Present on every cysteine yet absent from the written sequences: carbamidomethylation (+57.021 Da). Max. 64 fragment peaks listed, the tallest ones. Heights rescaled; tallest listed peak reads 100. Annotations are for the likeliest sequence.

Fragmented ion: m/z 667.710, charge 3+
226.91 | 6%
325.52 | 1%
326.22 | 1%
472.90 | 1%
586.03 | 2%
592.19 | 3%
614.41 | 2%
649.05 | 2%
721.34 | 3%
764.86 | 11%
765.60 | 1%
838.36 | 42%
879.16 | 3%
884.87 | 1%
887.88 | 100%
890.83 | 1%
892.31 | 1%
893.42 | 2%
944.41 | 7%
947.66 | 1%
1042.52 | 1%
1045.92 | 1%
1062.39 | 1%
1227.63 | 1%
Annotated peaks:
mz,ion
1042.52,y9
586.03,y10^2
1227.63,y11
721.34,y13^2
764.86,y14^2
838.36,y15^2
887.88,y16^2
592.19,y16^3
944.41,y17^2
326.22,b3
879.16,y16-18^2
Leading candidate: ILVFSDVGQSELEPIRAK (very high, 99%)
Theoretical neutral mass: 2000.0942 Da; Cleavages seen: 8 of 17; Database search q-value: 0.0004

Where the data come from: Source species: Trichococcus patagoniensis. Experimental condition: strain: DSM 18806T; material: cells; treatment: growth at 30 °C; extract: French press lysate, in-gel tryptic digest; fraction: gel slice c. The enzyme used for digestion was trypsin. Setup: LTQ Orbitrap, CID. The fragment scans are low resolution (about ±0.5 m/z).